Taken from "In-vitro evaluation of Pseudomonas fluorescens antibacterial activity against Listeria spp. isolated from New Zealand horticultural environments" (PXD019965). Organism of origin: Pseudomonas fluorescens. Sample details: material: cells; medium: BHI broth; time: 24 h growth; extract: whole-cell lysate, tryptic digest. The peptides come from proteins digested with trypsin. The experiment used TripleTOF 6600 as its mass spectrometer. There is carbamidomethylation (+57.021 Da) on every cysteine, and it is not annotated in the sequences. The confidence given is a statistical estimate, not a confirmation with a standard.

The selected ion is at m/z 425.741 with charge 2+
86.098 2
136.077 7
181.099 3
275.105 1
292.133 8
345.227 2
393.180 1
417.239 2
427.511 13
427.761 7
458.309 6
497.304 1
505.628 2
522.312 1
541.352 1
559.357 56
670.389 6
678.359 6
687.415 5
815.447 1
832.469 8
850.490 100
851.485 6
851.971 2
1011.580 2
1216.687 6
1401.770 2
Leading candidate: YQTLIGR (98%)
Calculated mass: 849.4709 Da | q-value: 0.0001 | Source protein: Small ribosomal subunit protein uS15 (rpsO, C3K256)
Peak labels: 345.227 = y_3 +IGR, 458.309 = y_4 +L, 559.357 = y_5 +T, 687.415 = y_6 +Q, 292.133 = b_2 +YQ, 393.180 = b_3 +T, 541.352 = y_5-H2O, 670.389 = y_6-NH3, 275.105 = b_2-NH3, 86.098 = imm. L/I, 136.077 = imm. Y